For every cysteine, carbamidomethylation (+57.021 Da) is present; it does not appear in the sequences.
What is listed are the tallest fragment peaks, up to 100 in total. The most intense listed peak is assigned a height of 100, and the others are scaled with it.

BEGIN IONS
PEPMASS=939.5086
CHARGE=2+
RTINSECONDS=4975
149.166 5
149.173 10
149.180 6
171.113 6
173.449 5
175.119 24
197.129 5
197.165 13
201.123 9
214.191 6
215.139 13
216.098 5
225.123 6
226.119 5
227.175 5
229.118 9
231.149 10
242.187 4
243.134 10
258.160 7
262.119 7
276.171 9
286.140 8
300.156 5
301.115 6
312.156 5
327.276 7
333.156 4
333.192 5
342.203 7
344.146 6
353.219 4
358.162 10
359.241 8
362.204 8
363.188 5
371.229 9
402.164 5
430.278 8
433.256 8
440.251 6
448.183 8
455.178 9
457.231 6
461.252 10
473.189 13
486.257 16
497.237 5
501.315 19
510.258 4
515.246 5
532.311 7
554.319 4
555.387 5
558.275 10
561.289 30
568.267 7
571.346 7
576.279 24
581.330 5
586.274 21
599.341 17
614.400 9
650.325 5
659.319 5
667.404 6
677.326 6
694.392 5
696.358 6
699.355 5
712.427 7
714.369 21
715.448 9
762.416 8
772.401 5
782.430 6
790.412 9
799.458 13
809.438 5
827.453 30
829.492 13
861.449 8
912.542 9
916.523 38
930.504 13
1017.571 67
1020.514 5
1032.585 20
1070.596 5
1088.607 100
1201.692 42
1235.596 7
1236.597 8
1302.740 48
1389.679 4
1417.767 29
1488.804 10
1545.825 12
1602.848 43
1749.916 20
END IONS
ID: KFGGADTLATSNTIAAAIR [almost certain, 99%]
Modified residues: none | Molecular formula: C81H136N24O27 | Calculated mass: 1877.0007 Da | Intensity explained: 55% | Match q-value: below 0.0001 | Taxon: Fusobacterium nucleatum
Annotated peaks:
y1 +R 175.119
y3 +AI 359.241
y4 +A 430.278
y5 +A 501.315
y6 +I 614.400
y7 +T 715.448
y8 +N 829.492
y9 +S 916.523
y10 +T 1017.571
y11 +A 1088.607
y12 +L 1201.692
y13 +T 1302.740
y14 +D 1417.767
y15 +A 1488.804
y16 +G 1545.825
y17 +G 1602.848
y18 +F 1749.916
b2 +KF 276.171
b3 +G 333.192
b5 +GA 461.252
b6 +D 576.279
b7 +T 677.326
b8 +L 790.412
b9 +A 861.449
y11-H2O 1070.596
b2-H2O 258.160
b7-H2O 659.319
b8-H2O 772.401
a5 433.256
a8 762.416
parent-H2O++ 930.504
internal-TL-H2O 197.129
internal-TL 215.139
internal-NT 216.098
internal-FGG 262.119
internal-GGAD 301.115
internal-FGGA 333.156

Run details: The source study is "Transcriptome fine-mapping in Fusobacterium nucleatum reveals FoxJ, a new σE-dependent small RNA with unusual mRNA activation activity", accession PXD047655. The sample material stems from Fusobacterium nucleatum subsp. nucleatum ATCC 23726. Sample conditions: strain: ATCC 23726; material: cells; genome: NZ_CP028109.1. The proteins had been digested by trypsin. Spectra from Orbitrap Fusion, fragmentation method HCD.